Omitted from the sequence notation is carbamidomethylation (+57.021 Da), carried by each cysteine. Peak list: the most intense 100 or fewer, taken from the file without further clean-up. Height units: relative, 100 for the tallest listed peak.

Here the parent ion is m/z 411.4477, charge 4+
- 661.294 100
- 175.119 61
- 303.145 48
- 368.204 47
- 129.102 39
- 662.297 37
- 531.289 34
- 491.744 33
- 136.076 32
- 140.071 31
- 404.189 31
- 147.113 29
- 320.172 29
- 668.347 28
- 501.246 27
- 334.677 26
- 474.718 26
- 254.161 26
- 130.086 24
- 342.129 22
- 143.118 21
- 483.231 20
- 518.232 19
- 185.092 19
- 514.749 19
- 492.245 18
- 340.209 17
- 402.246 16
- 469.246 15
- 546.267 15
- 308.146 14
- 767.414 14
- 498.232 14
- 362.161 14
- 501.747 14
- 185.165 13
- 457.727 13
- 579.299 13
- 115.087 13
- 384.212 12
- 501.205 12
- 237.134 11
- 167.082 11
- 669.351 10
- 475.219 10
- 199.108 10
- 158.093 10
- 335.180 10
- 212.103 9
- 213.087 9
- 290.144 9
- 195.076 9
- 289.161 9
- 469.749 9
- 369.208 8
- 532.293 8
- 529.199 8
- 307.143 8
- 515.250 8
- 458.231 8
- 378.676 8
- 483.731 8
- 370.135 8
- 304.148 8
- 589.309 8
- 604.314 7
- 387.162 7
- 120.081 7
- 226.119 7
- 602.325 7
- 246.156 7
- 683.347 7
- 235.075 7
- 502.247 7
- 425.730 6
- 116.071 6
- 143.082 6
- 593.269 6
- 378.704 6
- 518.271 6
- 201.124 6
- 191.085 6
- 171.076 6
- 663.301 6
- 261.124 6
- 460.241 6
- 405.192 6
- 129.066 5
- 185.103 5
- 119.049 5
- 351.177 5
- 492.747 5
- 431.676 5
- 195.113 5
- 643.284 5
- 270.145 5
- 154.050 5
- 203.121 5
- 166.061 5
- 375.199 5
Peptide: YRPEDPRNPNNDR 99%
PTMs: none | Elemental formula: C67H103N25O24 | Precursor mass error: +0.6 ppm | Intensity explained: 47% | Cleavages seen: 9 of 12 | Source protein: Transketolase (TKT, A0A671VZ43) | Position in protein: 58-70
Peak assignments: immonium Y 136.076; y1-NH3 158.093; y1 175.119; y2 290.144; b2-NH3 303.145; b2-NH3 13C 304.148; y5 2+ 308.146; b2 320.172; int PED 342.129; int PRN 368.204; int PRN 13C 369.208; y3-NH3 387.162; y3 404.189; y3 13C 405.192; b7 2+ 457.727; b7 2+ 13C 458.231; y8-NH3 2+ 483.231; y8-NH3 2+ 13C 483.731; y8 2+ 491.744; y8 2+ 13C 492.245; y8 2+ 13C2 492.747; int RPED 498.232; y4-NH3 501.205; b8 2+ 514.749; b8 2+ 13C 515.250; y4 518.232; a4 518.271; b4 546.267; int PRNPN 579.299; b5-H2O 643.284; b5 661.294; b5 13C 662.297; b5 13C2 663.301

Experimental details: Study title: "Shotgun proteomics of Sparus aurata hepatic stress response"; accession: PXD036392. The biological material was derived from Sparus aurata. Recorded for this sample: material: liver; trial: overcrowding; time: 54 days. Enzymatic digestion was performed using trypsin. Data acquired on Q Exactive.